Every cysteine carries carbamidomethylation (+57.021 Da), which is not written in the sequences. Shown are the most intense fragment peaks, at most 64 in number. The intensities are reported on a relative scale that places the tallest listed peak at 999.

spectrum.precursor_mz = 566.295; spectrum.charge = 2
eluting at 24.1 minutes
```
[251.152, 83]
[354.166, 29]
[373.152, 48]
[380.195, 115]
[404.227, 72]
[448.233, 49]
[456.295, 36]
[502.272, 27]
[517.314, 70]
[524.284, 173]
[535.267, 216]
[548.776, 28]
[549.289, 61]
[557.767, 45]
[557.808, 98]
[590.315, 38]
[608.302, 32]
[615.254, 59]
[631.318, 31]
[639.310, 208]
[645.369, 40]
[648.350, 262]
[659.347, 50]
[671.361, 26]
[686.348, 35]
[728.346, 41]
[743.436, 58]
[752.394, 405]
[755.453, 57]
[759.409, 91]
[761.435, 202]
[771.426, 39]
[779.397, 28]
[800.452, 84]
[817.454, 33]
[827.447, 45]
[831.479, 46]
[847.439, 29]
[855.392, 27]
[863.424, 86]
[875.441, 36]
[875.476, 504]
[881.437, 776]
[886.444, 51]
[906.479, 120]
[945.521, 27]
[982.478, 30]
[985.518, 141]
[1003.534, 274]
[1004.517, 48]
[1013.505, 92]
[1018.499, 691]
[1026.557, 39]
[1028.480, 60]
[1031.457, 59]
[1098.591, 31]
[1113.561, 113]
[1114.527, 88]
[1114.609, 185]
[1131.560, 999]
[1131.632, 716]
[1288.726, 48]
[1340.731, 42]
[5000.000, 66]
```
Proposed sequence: LHEIDSVYR
Probability correct: 0.99
Next best: none found
Modifications: none | Theoretical neutral mass: 1130.5720 Da | Explained intensity: 30% | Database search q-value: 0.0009 | Stretches of unproven order: S6-R9
Matched peaks: [(524.28, "y4"), (639.31, "y5"), (752.39, "y6"), (881.44, "y7"), (1018.50, "y8"), (251.15, "b2"), (380.20, "b3"), (608.30, "b5"), (863.42, "y7-H2O")]

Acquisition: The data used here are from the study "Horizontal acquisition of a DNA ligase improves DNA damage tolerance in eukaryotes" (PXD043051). Sampled organism(s): Adineta vaga. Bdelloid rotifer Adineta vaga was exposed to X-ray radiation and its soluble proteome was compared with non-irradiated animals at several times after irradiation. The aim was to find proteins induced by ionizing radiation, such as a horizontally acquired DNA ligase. Conditions of this sample: material: whole animal soluble protein extract. Proteolytic enzyme: trypsin. The mass spectrometer used for acquisition was timsTOF Pro.